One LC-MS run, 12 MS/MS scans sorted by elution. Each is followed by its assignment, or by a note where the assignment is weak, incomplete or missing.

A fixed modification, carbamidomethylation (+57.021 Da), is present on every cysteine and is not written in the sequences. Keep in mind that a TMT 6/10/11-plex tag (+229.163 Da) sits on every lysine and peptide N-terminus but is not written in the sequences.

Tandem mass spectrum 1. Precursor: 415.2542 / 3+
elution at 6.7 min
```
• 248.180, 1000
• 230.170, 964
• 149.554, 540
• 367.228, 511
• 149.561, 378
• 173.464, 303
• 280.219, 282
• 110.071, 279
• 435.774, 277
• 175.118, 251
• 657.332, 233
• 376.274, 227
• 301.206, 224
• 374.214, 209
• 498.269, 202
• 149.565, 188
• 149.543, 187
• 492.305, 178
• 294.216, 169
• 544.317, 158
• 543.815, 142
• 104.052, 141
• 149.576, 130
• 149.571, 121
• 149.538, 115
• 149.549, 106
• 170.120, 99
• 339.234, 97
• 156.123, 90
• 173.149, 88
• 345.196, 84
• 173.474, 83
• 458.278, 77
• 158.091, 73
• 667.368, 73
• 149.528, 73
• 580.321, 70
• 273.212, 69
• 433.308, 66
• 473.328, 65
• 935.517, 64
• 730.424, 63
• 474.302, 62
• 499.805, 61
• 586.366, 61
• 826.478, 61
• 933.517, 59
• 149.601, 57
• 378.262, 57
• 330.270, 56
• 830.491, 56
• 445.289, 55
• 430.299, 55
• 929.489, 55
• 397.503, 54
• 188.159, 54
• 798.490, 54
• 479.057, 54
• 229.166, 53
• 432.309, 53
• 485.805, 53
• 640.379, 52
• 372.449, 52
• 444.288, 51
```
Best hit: KPADQAR
Probability: 65%
Measured neutral mass: 1242.741 Da
Annotation: 158.091 = y1-NH3+, 175.118 = y1+, 230.170 = cleaved tag, 294.216 = b1++, 374.214 = y3+, 378.262 = b3++, 435.774 = b4++, 499.805 = b5++, 657.332 = y6+

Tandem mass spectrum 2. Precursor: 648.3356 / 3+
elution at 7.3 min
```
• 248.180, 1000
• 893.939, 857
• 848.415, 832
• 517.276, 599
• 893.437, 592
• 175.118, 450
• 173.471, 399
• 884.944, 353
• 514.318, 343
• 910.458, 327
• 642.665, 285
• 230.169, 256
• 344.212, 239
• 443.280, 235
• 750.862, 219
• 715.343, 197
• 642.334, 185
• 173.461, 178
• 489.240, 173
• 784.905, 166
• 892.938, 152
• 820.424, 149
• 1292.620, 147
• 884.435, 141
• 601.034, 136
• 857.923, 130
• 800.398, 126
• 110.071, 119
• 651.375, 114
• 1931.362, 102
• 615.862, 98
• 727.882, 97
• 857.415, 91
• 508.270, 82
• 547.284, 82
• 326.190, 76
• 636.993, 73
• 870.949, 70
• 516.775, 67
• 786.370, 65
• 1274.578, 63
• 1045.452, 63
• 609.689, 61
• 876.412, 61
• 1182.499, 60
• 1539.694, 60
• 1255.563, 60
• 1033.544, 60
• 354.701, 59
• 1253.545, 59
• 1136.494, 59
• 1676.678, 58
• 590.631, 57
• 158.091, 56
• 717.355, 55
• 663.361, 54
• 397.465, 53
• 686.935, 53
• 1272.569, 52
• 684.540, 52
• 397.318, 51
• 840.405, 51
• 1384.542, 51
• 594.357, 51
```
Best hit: no reliable match
Measured neutral mass: 1941.985 Da

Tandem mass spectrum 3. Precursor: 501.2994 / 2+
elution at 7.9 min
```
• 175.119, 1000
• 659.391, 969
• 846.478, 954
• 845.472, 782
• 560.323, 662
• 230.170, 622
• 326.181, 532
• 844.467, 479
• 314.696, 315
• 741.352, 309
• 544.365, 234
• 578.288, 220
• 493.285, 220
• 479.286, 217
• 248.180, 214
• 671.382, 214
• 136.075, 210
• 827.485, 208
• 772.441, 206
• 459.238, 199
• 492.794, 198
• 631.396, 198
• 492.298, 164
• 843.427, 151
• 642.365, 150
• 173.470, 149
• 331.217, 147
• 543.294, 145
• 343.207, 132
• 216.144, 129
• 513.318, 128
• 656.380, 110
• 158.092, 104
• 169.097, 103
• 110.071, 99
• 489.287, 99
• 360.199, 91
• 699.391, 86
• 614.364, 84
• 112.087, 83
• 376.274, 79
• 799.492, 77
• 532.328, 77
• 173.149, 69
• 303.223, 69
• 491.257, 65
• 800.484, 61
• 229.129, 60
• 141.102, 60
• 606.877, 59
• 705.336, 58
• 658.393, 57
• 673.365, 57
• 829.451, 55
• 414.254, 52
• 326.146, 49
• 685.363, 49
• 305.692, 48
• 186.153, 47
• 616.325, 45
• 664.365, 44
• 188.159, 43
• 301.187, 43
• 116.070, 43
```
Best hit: unidentified
Measured neutral mass: 1000.584 Da

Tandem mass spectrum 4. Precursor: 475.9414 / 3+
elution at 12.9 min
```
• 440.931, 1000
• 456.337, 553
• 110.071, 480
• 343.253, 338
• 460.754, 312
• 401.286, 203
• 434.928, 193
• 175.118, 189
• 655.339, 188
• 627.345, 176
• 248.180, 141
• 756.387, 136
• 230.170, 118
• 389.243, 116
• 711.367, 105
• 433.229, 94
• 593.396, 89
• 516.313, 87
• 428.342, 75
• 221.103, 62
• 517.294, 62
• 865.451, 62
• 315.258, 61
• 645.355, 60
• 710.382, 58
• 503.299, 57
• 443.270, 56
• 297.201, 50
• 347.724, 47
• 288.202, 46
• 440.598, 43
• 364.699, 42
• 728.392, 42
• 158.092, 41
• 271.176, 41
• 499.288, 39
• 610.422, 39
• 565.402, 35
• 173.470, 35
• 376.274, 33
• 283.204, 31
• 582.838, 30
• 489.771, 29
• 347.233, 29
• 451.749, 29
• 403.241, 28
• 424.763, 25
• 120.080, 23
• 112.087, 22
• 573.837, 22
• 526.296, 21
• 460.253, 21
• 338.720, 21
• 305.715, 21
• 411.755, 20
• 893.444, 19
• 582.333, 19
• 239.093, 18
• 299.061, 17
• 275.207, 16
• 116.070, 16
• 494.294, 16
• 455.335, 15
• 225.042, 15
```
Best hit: no reliable match
Measured neutral mass: 1424.802 Da

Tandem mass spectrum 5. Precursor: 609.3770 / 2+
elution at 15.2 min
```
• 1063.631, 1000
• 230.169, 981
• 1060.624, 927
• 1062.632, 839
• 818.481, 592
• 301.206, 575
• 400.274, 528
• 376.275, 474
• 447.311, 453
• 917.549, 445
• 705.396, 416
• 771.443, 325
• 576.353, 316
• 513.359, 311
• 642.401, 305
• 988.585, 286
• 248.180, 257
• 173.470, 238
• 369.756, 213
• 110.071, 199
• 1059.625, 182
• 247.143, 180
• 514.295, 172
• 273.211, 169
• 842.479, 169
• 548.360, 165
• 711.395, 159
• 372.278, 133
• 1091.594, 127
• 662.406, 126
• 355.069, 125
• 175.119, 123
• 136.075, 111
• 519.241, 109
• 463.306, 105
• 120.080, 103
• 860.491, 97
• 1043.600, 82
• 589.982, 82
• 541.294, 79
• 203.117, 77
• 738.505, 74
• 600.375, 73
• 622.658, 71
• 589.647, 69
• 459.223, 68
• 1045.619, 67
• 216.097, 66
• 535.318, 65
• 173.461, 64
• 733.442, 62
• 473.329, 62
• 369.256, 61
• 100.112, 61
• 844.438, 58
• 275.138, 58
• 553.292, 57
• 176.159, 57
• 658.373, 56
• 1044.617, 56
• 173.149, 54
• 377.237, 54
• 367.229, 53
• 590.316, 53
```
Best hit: no peptide assigned
Measured neutral mass: 1216.739 Da

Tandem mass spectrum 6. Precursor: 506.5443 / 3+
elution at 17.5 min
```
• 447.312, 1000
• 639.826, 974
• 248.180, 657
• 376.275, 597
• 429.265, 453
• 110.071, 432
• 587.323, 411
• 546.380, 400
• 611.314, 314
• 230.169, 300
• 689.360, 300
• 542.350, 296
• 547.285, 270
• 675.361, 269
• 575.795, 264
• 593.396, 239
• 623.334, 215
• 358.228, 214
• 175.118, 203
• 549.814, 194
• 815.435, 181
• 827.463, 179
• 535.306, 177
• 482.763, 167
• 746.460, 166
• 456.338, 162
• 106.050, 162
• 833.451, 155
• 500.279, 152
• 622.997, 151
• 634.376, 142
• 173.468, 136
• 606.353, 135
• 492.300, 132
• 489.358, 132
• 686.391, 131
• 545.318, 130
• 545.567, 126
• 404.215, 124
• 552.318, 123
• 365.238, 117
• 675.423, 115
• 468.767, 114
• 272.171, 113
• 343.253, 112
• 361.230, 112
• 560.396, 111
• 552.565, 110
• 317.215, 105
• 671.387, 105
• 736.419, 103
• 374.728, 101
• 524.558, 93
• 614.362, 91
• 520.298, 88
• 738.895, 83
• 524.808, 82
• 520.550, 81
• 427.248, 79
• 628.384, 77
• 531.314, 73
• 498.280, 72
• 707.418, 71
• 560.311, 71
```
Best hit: no confident match
Measured neutral mass: 1516.611 Da

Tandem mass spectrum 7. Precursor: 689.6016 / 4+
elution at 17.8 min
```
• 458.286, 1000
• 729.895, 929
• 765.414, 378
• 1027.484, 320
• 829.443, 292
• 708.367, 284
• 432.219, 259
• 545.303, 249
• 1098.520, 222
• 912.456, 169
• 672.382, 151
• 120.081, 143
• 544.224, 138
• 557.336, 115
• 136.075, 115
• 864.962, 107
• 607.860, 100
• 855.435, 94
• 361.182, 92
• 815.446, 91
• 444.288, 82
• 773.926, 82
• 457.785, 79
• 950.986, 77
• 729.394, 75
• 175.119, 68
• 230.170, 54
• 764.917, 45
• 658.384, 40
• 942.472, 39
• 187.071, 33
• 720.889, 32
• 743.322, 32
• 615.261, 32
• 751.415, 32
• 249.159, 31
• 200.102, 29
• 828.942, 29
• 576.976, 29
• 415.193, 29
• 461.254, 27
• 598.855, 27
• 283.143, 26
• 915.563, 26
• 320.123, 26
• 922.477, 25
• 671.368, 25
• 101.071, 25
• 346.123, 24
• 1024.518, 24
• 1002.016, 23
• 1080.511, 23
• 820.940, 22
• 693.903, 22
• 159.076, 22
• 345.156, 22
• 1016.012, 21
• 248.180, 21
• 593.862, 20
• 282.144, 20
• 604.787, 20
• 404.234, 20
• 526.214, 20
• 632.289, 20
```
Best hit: no confident match
Measured neutral mass: 2754.377 Da

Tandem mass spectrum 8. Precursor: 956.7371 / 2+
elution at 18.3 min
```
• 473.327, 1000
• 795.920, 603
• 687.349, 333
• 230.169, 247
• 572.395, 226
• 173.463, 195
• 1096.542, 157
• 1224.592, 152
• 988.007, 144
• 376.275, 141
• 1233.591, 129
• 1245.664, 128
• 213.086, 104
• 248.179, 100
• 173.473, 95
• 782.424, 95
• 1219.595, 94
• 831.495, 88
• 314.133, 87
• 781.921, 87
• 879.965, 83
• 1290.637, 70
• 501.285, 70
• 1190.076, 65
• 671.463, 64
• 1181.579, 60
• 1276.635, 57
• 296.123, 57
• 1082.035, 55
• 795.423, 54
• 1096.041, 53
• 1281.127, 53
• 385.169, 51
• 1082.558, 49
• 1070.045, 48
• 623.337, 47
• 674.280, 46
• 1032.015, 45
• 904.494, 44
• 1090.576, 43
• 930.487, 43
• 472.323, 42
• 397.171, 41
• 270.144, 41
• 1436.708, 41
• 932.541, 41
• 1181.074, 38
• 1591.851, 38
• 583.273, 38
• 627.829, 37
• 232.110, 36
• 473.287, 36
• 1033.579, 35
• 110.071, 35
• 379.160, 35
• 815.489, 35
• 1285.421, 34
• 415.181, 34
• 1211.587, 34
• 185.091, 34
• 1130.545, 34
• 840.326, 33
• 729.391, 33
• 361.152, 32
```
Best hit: no peptide assigned
Measured neutral mass: 1911.460 Da

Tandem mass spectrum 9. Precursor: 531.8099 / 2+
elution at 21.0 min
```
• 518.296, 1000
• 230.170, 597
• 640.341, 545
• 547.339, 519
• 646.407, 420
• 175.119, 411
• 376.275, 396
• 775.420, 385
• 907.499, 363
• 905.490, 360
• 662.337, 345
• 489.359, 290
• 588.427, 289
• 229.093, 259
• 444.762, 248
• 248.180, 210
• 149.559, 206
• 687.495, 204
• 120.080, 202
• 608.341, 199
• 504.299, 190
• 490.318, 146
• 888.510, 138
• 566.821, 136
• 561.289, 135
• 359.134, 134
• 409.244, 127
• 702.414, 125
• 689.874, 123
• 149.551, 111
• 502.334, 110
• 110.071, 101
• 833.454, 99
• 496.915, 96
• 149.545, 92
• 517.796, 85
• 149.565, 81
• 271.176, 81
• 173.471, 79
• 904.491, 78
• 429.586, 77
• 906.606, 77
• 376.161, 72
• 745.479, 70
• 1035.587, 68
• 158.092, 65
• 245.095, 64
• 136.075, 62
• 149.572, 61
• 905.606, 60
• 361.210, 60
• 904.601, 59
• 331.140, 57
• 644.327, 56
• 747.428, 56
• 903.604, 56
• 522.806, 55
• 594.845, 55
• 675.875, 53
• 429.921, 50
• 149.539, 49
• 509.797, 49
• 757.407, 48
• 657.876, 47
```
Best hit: MAETLLR
Probability: 75%
Measured neutral mass: 1061.605 Da
Annotation: 158.092 = y1-NH3+, 175.119 = y1+, 230.170 = cleaved tag, 271.176 = y2-NH3+, 361.210 = b1+, 502.334 = y4+, 522.806 = prec-H2O++, 561.289 = b3+, 644.327 = b4-H2O+, 662.337 = b4+, 702.414 = y6+, 747.428 = a5+, 757.407 = b5-H2O+, 775.420 = b5+, 888.510 = b6+

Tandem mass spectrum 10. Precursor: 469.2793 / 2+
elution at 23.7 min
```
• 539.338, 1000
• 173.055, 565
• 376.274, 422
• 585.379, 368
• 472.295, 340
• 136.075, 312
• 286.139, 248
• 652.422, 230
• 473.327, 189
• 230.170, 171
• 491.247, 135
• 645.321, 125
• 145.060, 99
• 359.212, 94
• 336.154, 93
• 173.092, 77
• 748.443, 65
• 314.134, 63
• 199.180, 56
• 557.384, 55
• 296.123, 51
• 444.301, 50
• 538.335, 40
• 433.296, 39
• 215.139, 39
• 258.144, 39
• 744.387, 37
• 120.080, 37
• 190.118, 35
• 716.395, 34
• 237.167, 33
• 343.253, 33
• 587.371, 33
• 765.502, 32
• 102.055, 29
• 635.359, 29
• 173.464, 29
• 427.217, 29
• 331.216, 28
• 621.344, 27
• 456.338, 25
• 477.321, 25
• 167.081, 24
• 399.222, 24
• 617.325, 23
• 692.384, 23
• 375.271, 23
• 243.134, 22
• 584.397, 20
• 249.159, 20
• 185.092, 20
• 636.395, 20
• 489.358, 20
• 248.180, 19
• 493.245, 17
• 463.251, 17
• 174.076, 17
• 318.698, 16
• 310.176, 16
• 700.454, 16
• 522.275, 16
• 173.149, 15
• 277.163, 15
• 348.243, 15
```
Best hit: none found
Measured neutral mass: 936.544 Da

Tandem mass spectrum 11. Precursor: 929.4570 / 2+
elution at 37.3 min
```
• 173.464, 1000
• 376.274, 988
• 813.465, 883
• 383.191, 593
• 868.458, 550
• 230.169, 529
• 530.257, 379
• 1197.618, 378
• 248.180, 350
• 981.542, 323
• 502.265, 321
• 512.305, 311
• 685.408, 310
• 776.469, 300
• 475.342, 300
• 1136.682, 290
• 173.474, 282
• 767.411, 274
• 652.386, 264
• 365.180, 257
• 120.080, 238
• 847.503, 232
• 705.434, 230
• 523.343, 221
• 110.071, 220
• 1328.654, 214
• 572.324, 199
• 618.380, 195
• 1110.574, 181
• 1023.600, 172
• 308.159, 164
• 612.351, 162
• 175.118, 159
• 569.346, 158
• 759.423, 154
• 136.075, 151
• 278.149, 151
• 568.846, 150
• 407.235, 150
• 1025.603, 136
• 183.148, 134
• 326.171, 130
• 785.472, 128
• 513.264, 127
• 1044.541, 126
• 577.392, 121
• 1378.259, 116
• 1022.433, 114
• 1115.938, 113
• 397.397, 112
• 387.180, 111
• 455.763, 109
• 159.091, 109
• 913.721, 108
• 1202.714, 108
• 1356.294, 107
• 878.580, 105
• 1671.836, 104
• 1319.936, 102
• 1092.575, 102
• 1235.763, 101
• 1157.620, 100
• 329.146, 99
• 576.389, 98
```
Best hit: not identified
Measured neutral mass: 1856.899 Da
Part of the spectrum fits: ENVLQPLLVSTSAIELAAETVK, 3+, precursor 928.54. Ions: 376.274 = y1+, 475.342 = y2+, 572.324 = b3+, 576.389 = y3+, 685.408 = b4+, 705.434 = y4+, 776.469 = y5+, 813.465 = b5+, 847.503 = y6+, 1023.600 = b7+, 1136.682 = b8+, 1202.714 = y9+, 1235.763 = b9+

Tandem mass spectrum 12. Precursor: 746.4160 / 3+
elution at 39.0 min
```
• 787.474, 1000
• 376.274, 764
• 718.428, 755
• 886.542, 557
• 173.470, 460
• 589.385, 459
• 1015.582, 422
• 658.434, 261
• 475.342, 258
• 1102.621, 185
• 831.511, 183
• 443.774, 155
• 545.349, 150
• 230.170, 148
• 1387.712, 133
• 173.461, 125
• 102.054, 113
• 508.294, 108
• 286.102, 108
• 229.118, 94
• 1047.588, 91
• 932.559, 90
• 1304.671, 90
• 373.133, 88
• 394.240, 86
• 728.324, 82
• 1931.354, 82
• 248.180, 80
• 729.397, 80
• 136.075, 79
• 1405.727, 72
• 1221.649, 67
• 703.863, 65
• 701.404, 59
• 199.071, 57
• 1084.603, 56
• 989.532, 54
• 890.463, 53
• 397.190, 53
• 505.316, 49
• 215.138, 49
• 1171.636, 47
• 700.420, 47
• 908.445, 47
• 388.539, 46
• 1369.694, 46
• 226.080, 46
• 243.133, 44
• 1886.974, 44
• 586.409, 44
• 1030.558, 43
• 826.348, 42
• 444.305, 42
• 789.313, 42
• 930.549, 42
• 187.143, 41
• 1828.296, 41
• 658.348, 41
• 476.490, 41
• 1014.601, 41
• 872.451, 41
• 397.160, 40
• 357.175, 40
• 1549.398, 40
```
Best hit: unidentified
Measured neutral mass: 2236.226 Da
Part of the spectrum fits: TITLEVESSDTIENVK, 3+, precursor 746.08. Ions: 376.274 = y1+, 444.305 = b2+, 475.342 = y2+, 545.349 = b3+, 589.385 = y3+, 658.434 = b4+, 718.428 = y4+, 787.474 = b5+, 831.511 = y5+, 886.542 = b6+, 932.559 = y6+, 1015.582 = b7+, 1047.588 = y7+, 1102.621 = b8+, 1221.649 = y9+, 1304.671 = b10+, 1405.727 = b11+

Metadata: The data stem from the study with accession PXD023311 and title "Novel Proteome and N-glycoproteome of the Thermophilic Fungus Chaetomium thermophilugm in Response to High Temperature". The sample analysed here came from Thermochaetoides thermophila. Sample conditions: strain: CGMCC 3.17990; material: mycelium; medium: CCM medium; time: 3 days growth; temperature: 30, 50 and 55 °C mixed in one TMT set; fraction: 10. Cleaved with trypsin. The spectra come from Q Exactive Plus, and fragmentation was by HCD.